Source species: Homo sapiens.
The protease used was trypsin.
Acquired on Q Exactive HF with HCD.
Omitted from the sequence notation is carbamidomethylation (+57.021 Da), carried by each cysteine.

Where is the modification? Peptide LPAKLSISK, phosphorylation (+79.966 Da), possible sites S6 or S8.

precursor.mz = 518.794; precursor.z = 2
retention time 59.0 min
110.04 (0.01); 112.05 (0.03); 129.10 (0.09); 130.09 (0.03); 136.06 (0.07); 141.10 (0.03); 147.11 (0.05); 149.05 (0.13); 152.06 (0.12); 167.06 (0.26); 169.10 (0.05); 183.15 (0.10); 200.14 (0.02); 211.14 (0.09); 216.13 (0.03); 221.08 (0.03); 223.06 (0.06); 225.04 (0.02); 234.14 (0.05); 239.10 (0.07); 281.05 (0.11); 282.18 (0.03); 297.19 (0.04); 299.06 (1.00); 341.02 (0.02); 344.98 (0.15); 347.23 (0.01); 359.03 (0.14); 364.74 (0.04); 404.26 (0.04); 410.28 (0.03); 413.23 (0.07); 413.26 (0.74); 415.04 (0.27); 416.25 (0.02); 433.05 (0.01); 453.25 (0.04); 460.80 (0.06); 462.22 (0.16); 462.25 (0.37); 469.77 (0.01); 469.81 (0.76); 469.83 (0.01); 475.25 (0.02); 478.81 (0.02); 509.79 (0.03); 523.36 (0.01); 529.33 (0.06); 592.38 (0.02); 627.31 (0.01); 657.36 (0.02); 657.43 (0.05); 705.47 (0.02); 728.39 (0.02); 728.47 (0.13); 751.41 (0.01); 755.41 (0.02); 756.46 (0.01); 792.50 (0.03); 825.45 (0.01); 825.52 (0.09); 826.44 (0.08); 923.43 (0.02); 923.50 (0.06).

The fragment evidence, y2 at 234.14 and y3 at 347.23, agrees with S6 but not with S8. S6 bears the modification, and the peptide is LPAKLS[Phospho]ISK.

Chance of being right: 0.99
Interpreted peaks: y1-H2O 129.10; y1-NH3 130.09; internal PA-CO 141.10; y1 147.11; internal PA 169.10; a2 183.15; internal AK 200.14; b2 211.14; y2-H2O 216.13; y2 234.14; b3 282.18; internal PAK 297.19; y3 347.23; y7-H3PO4^2 364.74; b4 410.28; y8-H3PO4^2 413.26; y4-H3PO4 416.25; y8-H2O^2 453.25; y8^2 462.25; precursor-H3PO4^2 469.81; precursor-H2O^2 509.79; b5 523.36; y5-H3PO4 529.33; b6-H3PO4 592.38; y5 627.31; y6-H3PO4 657.43; b7-H3PO4 705.47; y7-H3PO4 728.47; y6 755.41; b8-H3PO4 792.50; y8-H3PO4 825.52; y7 826.44; y8 923.50